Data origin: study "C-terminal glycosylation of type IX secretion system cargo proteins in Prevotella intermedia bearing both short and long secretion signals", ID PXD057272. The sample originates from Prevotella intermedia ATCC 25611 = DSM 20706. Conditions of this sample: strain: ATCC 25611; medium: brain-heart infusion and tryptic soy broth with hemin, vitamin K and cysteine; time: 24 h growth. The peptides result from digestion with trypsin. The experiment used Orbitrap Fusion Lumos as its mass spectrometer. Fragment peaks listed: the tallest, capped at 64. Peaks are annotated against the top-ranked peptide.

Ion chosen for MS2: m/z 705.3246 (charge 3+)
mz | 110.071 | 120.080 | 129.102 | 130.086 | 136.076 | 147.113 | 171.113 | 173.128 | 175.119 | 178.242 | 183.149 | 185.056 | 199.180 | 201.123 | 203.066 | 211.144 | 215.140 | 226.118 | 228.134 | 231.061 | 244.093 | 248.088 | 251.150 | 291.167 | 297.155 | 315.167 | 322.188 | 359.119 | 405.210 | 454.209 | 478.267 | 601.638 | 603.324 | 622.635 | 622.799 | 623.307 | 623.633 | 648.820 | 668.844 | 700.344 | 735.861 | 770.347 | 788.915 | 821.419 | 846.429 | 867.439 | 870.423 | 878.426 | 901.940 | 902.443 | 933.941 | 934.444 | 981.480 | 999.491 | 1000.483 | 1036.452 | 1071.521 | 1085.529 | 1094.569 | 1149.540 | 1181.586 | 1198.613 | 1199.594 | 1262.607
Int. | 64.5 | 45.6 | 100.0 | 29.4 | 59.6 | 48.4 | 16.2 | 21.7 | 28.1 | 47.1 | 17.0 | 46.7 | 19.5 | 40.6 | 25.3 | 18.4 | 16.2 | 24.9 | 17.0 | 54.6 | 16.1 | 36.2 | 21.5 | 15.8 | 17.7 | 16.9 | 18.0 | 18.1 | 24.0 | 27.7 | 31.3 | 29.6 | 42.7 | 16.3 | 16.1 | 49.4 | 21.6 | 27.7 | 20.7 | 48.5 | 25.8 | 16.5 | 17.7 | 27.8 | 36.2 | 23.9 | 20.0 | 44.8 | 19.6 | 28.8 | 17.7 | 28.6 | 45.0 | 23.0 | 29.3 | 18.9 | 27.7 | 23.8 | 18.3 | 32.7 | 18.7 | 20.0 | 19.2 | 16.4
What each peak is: 110.071 imm. H, 120.080 imm. F, 129.102 y1-H2O, 130.086 y1-NH3, 147.113 y1, 203.066 a2, 231.061 b2, 291.167 y3, 322.188 int LAH, 359.119 b3, 405.210 y4, 454.209 y8 2+, 623.307 y6, 700.344 y12 2+, 735.861 y13 2+, 770.347 y7, 846.429 y16-CH4SO 2+, 878.426 y16 2+, 933.941 y17-NH3 2+, 934.444 y17-NH3 2+ M+1, 1036.452 y9, 1149.540 y10, 1262.607 y11
Hits:
1. DDQDGLAHLLEHM(ox)AFNGSK (very strong)
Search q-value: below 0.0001; Measured neutral mass: 2112.952 Da